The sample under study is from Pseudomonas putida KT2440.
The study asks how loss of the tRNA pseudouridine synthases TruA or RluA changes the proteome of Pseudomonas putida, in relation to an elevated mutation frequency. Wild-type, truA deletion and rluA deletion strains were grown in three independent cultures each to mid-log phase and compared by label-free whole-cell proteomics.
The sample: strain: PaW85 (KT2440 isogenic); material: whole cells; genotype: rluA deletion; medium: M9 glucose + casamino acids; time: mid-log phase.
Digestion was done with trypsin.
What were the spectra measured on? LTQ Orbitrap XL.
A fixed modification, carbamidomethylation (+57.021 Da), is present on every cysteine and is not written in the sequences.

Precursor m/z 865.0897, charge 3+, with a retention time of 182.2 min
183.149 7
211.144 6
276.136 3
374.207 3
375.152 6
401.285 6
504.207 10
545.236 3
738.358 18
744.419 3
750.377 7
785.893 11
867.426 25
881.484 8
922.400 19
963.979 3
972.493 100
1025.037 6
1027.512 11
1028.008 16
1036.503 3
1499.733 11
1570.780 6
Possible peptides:
1) ATDSFQPIYASSSTQQHLDDLLR (prob. 0.90)
Modifications: none
Calculated mass: 2592.2456 Da
Precursor error: +0.6 ppm
Organism: Pseudomonas putida
Measured neutral mass: 2592.247 Da
Order taken from the database: A1-S4, F5-Q6, P7-I8, S11-Q16, L18-D20, L21-R23
Peak assignments:
y3: 401.285
y6: 744.419
y7: 881.484
y13: 1499.733
y13(2+): 750.377
y14: 1570.780
y14(2+): 785.893
y15(2+): 867.426
y17(2+): 972.493
b4: 375.152
y17-17(2+): 963.979
y18-18(2+): 1027.512
y18-17(2+): 1028.008
b5-18: 504.207
int(PI-28): 183.149
int(PI): 211.144
int(FQ): 276.136
int(PIY): 374.207